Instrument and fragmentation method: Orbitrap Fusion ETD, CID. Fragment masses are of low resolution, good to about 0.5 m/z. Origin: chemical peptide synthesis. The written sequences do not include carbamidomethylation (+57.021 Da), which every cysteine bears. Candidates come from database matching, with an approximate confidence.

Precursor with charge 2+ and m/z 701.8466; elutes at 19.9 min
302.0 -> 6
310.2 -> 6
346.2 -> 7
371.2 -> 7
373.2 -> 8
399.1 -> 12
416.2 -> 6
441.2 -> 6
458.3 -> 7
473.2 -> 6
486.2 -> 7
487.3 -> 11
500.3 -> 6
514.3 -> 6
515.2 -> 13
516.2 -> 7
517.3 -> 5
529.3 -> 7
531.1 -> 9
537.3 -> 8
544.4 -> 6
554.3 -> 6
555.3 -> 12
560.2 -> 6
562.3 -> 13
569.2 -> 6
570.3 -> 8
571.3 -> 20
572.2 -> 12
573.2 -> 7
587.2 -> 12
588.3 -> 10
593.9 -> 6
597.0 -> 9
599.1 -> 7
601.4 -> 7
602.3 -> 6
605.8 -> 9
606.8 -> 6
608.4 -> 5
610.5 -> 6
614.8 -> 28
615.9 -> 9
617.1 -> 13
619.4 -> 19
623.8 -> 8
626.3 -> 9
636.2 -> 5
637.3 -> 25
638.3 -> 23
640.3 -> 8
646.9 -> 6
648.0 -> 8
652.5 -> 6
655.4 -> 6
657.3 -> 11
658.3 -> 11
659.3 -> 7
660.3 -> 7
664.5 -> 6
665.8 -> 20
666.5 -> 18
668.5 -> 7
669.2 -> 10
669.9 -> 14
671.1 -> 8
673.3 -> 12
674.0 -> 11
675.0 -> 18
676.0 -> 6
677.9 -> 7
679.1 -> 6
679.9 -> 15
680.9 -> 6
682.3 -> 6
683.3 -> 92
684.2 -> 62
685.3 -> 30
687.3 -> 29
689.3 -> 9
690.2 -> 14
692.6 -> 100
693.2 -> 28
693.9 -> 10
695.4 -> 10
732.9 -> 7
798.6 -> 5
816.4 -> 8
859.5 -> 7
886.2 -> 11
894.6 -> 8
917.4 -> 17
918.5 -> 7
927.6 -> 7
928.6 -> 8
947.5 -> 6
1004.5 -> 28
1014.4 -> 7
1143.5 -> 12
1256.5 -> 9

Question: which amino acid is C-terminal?
Lysine, i.e. K.

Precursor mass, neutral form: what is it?
From (m/z − 1.00728) × 2 we get 1401.679 Da.

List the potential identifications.
SSHSSTEGLQELK 98%

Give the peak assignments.
| m/z | ion |
|---|---|
| 399.1 | b4 |
| 458.3 | a5 |
| 486.2 | b5 |
| 500.3 | y4-NH3 |
| 569.2 | b6-H2O |
| 587.2 | b6 |
| 614.8 | y11^2 |
| 658.3 | y12^2 |
| 687.3 | y6 |
| 692.6 | parent-H2O^2 |
| 816.4 | y7 |
| 886.2 | b9 |
| 917.4 | y8 |
| 918.5 | y8+i |
| 1004.5 | y9 |
| 1014.4 | b10 |
| 1143.5 | b11 |
| 1256.5 | b12 |

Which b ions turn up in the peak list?
b4, b5, b6, b9, b10, b11 and b12.

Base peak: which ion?
The ion at m/z 692.6 is parent-H2O^2, corresponding to the whole peptide after loss of water.

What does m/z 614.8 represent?
mz=614.8; ion=y11^2; description=the last 11 residues (HSSTEGLQELK), charge 2+